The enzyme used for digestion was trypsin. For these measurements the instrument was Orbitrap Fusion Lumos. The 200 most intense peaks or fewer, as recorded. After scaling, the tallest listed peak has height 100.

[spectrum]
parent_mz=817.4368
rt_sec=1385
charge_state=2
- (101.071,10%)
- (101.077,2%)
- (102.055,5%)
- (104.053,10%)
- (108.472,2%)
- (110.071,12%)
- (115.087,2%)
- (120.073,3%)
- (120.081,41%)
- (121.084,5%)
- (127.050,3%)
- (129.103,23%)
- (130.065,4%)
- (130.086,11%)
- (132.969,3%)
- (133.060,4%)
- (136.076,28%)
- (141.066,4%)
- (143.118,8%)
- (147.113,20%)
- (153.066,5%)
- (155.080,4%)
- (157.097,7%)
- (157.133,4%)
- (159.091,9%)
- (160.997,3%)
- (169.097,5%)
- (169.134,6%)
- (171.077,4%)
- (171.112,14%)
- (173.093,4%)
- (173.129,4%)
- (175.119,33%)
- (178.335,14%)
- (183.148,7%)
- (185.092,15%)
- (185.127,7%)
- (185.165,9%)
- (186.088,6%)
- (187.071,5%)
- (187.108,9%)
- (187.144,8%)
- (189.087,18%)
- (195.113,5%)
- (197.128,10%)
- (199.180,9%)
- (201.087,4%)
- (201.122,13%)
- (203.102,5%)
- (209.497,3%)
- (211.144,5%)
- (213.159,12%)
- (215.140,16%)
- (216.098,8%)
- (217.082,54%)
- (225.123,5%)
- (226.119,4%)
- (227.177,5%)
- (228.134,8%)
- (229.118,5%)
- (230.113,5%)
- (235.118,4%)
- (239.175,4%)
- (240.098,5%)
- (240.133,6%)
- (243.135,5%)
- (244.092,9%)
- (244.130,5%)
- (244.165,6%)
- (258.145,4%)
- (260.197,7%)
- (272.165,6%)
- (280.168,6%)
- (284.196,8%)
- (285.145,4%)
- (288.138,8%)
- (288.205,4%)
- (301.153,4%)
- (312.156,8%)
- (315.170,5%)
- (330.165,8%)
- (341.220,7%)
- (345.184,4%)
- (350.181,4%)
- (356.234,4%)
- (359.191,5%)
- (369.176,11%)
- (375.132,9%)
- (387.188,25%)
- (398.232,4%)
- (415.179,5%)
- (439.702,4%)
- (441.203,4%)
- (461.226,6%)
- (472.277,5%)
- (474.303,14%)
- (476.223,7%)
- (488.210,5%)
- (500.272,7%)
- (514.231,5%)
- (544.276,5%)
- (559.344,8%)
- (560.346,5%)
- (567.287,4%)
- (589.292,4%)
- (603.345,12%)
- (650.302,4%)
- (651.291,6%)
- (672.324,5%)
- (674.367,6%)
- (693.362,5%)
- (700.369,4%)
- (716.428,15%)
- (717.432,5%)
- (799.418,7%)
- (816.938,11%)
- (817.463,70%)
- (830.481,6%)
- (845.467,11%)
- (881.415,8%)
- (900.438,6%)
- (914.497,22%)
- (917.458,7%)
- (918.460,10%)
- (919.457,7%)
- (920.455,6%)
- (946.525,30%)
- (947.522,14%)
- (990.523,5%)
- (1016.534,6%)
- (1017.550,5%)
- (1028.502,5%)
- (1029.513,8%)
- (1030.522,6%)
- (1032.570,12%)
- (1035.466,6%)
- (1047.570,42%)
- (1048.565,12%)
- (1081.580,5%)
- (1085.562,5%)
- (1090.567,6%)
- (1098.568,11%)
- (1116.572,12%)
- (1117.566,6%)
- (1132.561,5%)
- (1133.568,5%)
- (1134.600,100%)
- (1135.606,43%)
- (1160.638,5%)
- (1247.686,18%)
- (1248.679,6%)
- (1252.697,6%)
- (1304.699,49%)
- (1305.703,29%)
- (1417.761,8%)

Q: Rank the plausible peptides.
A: SEIGLSTTEIESVLR
Reliability: 0.99

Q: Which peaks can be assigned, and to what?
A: [(175.119, "y(1)"), (288.205, "y(2)"), (474.303, "y(4)"), (603.345, "y(5)"), (716.428, "y(6)"), (845.467, "y(7)"), (946.525, "y(8)"), (1047.570, "y(9)"), (1134.600, "y(10)"), (1247.686, "y(11)"), (1304.699, "y(12)"), (217.082, "b(2)"), (330.165, "b(3)"), (387.188, "b(4)"), (500.272, "b(5)"), (312.156, "b(3)-H2O"), (369.176, "b(4)-H2O"), (900.438, "b(9)-H2O"), (189.087, "a(2)"), (359.191, "a(4)"), (472.277, "a(5)"), (143.118, "int(IG-CO)"), (169.097, "int(SV-H2O)"), (171.112, "int(IG)"), (173.129, "int(LS-CO)"), (185.092, "int(TT-H2O)"), (185.165, "int(VL-CO)"), (187.108, "int(SV)"), (201.122, "int(LS)"), (203.102, "int(TT)"), (213.159, "int(VL)"), (215.140, "int(EI-CO)"), (225.123, "int(EI-H2O)"), (240.133, "int(GLS-H2O)"), (243.135, "int(EI)"), (258.145, "int(GLS)"), (284.196, "int(IGL)"), (102.055, "imm. E"), (717.432, "y(6) M+1"), (947.522, "y(8) M+1"), (1048.565, "y(9) M+1"), (1135.606, "y(10) M+1"), (1248.679, "y(11) M+1"), (1305.703, "y(12) M+1")]

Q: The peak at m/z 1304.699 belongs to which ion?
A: m/z 1304.699 = y(12); the last 12 residues (GLSTTEIESVLR), charge 1+.

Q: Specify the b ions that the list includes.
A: b2, b3, b4 and b5.

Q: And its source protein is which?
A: Methyltransferase, putative (VC_A0832, Q9KLB4), residues 165 to 179.

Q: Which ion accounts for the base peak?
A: At m/z 1134.600 the ion is y(10), which denotes the last 10 residues (STTEIESVLR), charge 1+.